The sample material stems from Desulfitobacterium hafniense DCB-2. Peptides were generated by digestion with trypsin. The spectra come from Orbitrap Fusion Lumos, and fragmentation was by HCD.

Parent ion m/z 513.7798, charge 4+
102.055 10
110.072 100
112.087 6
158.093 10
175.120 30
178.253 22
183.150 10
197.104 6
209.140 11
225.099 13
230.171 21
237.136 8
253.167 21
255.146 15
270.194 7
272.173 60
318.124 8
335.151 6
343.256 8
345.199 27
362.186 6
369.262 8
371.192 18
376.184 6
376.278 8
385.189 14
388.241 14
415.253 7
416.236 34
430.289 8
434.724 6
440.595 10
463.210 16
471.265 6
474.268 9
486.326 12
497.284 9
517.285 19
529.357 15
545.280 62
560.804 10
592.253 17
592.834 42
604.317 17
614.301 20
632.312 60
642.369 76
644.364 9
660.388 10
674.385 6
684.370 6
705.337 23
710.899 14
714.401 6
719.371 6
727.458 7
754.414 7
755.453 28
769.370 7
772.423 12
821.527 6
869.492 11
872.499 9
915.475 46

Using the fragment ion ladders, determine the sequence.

With m/z 513.7798 and charge 4+, the precursor has a neutral mass of 2051.090 Da.

y series (read from the C-terminus; start 19.018, water plus a proton):
y1 175.120: +156.102 = R
y2 335.151: +160.031 = C(+57.02)
y3 463.210: +128.059 = Q
y4 592.253: +129.043 = E
y5 705.337: +113.084 = L/I
y7 915.475: +210.138 = a gap that fits L/I + P (order open)
Intact peptide (MH+) less the final y ion: 1136.62 = a stretch of undetermined residues

b ladder, starting at 1.007 for a proton, read from the N-terminus:
b1 345.199: +344.192 = D with the terminal +229.16
b2 416.236: +71.037 = A
b3 545.280: +129.044 = E
b4 632.312: +87.032 = S
b5 769.370: +137.058 = H

Joining the ladders at b 769.370 and y 915.475: 368.26 = a stretch of undetermined residues

Together the steps give [TMT6plex]-DAESH<gap 368.26><gap 210.138>LEQC[Carbamidomethyl]R, with each open stretch written as its mass. Any L could be I.

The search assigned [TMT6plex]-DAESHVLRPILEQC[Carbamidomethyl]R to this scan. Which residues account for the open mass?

The gap of 368.26 is VLR, calculated 368.254.
The gap of 210.138 is PI, calculated 210.137.
Peptide mass: 2051.078 Da (calculated).

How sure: near certain, 99%
Ions assigned:
mz,ion
102.055,imm. E
110.072,imm. H
112.087,imm. R-NH3
158.093,y1-NH3
175.120,y1
197.104,int SH-CO
209.140,int HV-CO
225.099,int SH
230.171,tag ion
237.136,int HV
270.194,int LR
318.124,y2-NH3
335.151,y2
345.199,b1
369.262,int VLR
371.192,int LEQ
376.184,b5-H2O++
385.189,b5++
388.241,a2
416.236,b2
434.724,b6++
463.210,y3
474.268,y11+++
517.285,a3
545.280,b3
560.804,b8-NH3++
592.253,y4
592.834,y9++
604.317,a4
614.301,b4-H2O
632.312,b4
642.369,y10++
674.385,b10++
705.337,y5
710.899,y11++
754.414,y12++
769.370,b5
915.475,y7